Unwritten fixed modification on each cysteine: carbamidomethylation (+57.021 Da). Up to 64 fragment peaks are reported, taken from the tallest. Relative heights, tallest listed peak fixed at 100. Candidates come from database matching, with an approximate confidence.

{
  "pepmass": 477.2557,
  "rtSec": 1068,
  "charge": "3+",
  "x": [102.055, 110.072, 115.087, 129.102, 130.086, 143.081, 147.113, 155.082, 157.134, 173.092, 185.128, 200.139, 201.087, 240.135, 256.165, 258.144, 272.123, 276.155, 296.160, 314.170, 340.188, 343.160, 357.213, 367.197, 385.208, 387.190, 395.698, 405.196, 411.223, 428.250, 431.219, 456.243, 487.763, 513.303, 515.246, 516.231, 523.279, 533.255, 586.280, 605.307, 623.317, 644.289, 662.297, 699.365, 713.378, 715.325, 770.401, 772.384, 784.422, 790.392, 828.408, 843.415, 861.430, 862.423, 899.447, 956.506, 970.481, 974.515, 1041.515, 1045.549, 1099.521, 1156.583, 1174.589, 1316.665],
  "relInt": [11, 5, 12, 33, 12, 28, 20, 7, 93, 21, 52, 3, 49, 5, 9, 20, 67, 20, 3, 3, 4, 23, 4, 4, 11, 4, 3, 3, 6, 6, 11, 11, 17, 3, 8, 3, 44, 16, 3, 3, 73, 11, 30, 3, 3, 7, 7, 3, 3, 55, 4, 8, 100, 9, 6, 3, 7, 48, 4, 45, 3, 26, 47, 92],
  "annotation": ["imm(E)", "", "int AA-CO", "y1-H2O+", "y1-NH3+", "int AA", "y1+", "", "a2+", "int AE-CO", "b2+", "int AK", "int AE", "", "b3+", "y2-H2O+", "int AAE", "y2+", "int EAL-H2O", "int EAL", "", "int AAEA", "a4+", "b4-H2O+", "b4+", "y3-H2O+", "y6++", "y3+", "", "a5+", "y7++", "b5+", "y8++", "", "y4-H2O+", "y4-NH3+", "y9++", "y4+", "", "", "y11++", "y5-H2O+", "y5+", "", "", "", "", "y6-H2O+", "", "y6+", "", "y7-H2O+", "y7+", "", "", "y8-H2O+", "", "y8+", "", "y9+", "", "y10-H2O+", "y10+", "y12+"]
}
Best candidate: LAAEALAKEQEEK 0.99
Chemical formula: C61H104N16O23
Precursor error: -0.5 ppm
Bonds covered: 12 of 12
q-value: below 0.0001
From protein: Eukaryotic translation initiation factor 5B (SMACR_01718, A0A8S9A5E6)
Protein positions: 358-370
Precursor neutral mass: 1428.745 Da
Residues whose order the peaks leave open: none

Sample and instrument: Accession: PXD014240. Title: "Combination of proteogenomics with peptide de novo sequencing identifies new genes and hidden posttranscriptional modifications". Species of origin: Sordaria macrospora. Sample details: strain: R19027 (wild type); genotype: wild type; genome: PRJNA391581; material: mycelium; time: 7 days; medium: BMM liquid medium; method: trypsin digestion, pH 8. Digestion was done with trypsin.